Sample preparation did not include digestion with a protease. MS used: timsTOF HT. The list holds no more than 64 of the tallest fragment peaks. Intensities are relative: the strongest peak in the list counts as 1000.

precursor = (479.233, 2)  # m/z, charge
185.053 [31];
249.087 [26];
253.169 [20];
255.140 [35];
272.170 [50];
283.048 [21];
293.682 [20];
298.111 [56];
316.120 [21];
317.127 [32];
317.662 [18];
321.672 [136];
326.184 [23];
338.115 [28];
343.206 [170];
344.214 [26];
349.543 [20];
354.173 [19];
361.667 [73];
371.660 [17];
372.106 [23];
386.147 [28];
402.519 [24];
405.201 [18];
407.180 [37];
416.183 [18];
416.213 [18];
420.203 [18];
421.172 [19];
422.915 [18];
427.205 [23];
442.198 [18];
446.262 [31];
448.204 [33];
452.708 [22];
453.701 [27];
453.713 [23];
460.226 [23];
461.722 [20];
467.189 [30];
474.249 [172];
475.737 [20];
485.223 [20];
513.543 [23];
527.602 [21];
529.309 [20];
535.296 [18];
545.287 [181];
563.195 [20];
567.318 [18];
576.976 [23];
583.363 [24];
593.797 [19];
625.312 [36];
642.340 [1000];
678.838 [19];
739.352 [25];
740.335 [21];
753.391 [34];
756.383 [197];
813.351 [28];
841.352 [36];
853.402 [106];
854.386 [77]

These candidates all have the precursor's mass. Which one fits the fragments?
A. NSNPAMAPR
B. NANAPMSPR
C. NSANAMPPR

Best fit: A

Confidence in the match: high
Annotated peaks: 642.340 y6 | 756.383 y7 | 545.287 y5 | 474.249 y4 | 343.206 y3 | 321.672 y6 2+ | 298.111 b3-H2O | 272.170 y2 | 625.312 y6-NH3 | 255.140 y2-NH3 | 185.053 b2-NH3 | 467.189 b5-NH3 | 739.352 y7-NH3 | 326.184 y3-NH3 | 316.120 b3